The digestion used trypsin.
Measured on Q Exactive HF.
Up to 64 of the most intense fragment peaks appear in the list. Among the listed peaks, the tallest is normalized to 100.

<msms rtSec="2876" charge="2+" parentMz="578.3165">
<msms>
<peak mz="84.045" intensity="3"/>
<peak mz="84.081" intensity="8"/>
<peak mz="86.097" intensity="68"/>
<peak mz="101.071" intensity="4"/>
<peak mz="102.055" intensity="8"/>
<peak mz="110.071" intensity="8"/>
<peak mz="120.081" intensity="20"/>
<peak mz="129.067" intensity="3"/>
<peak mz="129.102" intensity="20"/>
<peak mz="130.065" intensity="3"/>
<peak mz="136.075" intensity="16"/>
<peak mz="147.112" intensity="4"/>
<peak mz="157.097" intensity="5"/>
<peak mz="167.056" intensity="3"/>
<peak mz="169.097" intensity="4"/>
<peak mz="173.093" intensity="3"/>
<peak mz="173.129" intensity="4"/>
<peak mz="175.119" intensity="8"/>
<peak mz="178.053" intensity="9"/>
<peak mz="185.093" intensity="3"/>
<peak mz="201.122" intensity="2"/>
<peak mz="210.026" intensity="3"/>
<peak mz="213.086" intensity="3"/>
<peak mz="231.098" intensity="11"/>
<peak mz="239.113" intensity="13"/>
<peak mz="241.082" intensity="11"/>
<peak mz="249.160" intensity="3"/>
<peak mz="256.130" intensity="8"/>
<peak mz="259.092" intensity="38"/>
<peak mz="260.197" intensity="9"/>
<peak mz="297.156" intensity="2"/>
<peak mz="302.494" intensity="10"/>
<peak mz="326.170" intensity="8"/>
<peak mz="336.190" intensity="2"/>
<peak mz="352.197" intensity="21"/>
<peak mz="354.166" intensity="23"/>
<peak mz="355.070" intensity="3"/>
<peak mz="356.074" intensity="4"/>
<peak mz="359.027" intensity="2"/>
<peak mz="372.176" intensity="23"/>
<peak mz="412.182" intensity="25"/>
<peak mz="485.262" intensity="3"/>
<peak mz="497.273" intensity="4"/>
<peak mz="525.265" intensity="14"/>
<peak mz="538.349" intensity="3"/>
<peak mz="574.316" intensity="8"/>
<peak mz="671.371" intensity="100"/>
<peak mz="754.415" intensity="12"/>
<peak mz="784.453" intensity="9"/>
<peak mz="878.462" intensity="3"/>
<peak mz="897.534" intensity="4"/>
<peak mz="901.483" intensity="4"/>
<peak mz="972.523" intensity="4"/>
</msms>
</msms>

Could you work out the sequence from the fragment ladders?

The uncharged mass of the precursor at m/z 578.3165 (2+) is 1154.618 Da.

Here is the y series, read from the C-terminus and starting from water plus a proton (19.018):
y1 147.112: +128.094 = K
y2 260.197: +113.085 = L/I
y 574.316: +314.119 = possibly Q + W (order not shown)
y 671.371: +97.055 = P
y 784.453: +113.082 = L/I
y 897.534: +113.081 = L/I
Taking the last y ion from MH+ leaves 258.09 = maybe E + E

b ions, from the N-terminus, starting at a proton (1.007):
b2 259.092: +258.085 = maybe E + E
b3 372.176: +113.084 = L/I
b4 485.262: +113.086 = L/I

Partial sequence: [gap 258.085]LLP[gap 314.119]LK. Leu and Ile weigh the same, so both are written L.

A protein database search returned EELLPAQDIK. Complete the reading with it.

The gap of 258.085 is EE, calculated 258.085.
The gap of 314.119 is AQD, calculated 314.123.
Calculated mass 1154.618 Da; observed 1154.618 Da.

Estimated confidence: very strong
Peak labels: 84.045 (immonium E-H2O) | 84.081 (immonium K-NH3) | 86.097 (immonium L/I) | 101.071 (immonium Q) | 102.055 (a1) | 129.102 (y1-H2O) | 147.112 (y1) | 169.097 (internal PA) | 231.098 (a2) | 241.082 (b2-H2O) | 259.092 (b2) | 260.197 (y2) | 297.156 (internal PAQ) | 336.190 (y6 2+) | 354.166 (b3-H2O) | 372.176 (b3) | 412.182 (internal PAQD) | 485.262 (b4) | 525.265 (internal PAQDI) | 574.316 (y5) | 671.371 (y6) | 784.453 (y7) | 897.534 (y8)